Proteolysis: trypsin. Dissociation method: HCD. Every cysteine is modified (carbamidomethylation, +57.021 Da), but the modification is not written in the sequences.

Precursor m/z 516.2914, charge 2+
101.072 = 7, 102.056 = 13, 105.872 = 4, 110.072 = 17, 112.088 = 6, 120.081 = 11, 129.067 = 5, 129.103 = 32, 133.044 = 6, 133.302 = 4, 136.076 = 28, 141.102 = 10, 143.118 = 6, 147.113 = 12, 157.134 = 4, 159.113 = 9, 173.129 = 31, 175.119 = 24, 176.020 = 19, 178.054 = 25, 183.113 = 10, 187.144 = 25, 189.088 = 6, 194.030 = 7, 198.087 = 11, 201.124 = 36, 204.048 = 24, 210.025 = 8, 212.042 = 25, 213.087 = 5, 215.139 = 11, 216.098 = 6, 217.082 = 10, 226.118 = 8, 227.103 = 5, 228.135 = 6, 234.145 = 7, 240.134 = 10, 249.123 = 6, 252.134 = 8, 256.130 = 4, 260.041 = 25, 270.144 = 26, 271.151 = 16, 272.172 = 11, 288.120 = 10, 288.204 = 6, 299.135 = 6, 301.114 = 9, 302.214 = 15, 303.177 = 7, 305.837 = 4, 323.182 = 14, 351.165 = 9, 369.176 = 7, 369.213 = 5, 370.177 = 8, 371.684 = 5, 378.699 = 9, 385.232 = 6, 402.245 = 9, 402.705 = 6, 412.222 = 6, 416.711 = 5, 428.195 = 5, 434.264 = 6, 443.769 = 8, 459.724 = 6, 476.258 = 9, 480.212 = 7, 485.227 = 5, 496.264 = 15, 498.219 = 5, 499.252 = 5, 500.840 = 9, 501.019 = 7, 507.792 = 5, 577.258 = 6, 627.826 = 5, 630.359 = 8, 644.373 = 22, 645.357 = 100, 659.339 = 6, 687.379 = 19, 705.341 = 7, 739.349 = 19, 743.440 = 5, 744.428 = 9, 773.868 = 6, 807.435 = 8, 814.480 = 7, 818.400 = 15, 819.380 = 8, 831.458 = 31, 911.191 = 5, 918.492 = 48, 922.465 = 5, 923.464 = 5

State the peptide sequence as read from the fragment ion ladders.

The precursor appears at m/z 516.2914 with charge 2+; its neutral mass is 1030.568 Da.

y ladder (C-terminus first), start = water + proton (19.018):
y1 147.113: +128.095 = K
y2 234.145: +87.032 = S
y4 434.264: +200.119 = a gap, perhaps L/I + S, or T + V
y6 645.357: +211.093 = a gap, perhaps N + P
y7 744.428: +99.071 = V
y8 831.458: +87.030 = S
y9 918.492: +87.034 = S
How far from the last y ion to MH+? 113.08 = L/I

From these steps alone: LSSV[211.093][200.119]SK. Read L as L or I.

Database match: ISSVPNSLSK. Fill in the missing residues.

211.093 = PN (calculated 211.096)
200.119 = SL (calculated 200.116)
Its calculated mass is 1030.566 Da, and the precursor gives 1030.568.

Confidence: 99%
Peak assignments:
ion	m/z
y_1-H2O	129.103
y_1	147.113
a_2	173.129
b_2-H2O	183.113
b_2	201.124
y_2	234.145
b_3-H2O	270.144
internal PNS	299.135
y_6++	323.182
b_4-H2O	369.213
internal PNSL	412.222
y_4	434.264
internal PNSLS	499.252
y_6	645.357
y_7	744.428
y_8	831.458
y_9	918.492